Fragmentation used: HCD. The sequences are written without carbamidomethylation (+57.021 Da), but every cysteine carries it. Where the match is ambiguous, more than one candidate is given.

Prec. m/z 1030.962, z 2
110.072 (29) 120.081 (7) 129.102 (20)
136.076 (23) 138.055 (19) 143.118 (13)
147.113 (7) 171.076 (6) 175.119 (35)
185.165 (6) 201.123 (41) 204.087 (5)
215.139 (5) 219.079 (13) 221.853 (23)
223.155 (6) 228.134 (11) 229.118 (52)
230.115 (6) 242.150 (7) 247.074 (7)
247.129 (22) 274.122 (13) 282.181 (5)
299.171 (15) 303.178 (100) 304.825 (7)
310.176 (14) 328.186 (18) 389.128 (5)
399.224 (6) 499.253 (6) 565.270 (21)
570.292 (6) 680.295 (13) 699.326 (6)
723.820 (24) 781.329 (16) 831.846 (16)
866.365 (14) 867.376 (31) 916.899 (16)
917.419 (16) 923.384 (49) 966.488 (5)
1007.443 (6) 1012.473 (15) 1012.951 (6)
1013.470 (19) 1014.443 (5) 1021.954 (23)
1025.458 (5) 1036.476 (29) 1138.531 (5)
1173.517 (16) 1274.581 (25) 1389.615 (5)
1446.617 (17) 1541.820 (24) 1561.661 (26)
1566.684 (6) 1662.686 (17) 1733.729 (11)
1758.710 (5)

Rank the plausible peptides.
#1 EVVATN[Deamidated]GDTHLGGEDFDQR - secure

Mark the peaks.
303.178: y2
229.118: b2
923.384: y8
201.123: a2
175.119: y1
867.376: y16(2+)
1036.476: y9
110.072: immonium H
1561.661: y14
1274.581: y11
723.820: y13(2+)
1021.954: precursor-H2O(2+)
565.270: y4
328.186: b3
1662.686: y15
1446.617: y13
831.846: y15(2+)
781.329: y14(2+)
916.899: y17(2+)
1173.517: y10
866.365: y7
310.176: b3-H2O
680.295: y5
1733.729: y16
228.134: int(LGG)
120.081: immonium F
399.224: b4
1007.443: b10-H2O
1025.458: b10
1389.615: y12
389.128: int(TN[Deamidated]GD)
1138.531: b11

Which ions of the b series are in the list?
b2, b3, b4, b10 and b11.

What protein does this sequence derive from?
Endoplasmic reticulum chaperone BiP (HSPA5, P11021), residues 243 to 261.

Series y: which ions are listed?
y1, y2, y4, y5, y7, y8, y9, y10, y11, y12, y13, y14, y15, y16 and y17.